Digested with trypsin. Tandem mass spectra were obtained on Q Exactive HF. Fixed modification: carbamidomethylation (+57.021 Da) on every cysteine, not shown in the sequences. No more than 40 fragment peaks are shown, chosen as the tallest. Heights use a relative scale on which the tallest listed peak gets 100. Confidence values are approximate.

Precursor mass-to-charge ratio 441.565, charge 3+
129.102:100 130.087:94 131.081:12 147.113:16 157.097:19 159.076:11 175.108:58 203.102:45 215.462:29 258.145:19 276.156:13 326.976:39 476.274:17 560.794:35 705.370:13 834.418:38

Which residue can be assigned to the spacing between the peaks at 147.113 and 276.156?
Difference 129.043, in line with glutamate (E) (residue mass 129.043).

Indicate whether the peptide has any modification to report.
No modifications to list.

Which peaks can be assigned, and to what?
147.113 -> y1 +K; 276.156 -> y2 +E; 476.274 -> y4 +SI; 705.370 -> y6 +TQ; 834.418 -> y7 +E; 560.794 -> y10^2 +SAK; 203.102 -> b2 +TT; 129.102 -> y1-18; 130.087 -> y1-17; 258.145 -> y2-18; 175.108 -> a2; 131.081 -> SA-28 internal; 159.076 -> SA internal

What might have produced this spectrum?
TTSAKETQSIEK (99%)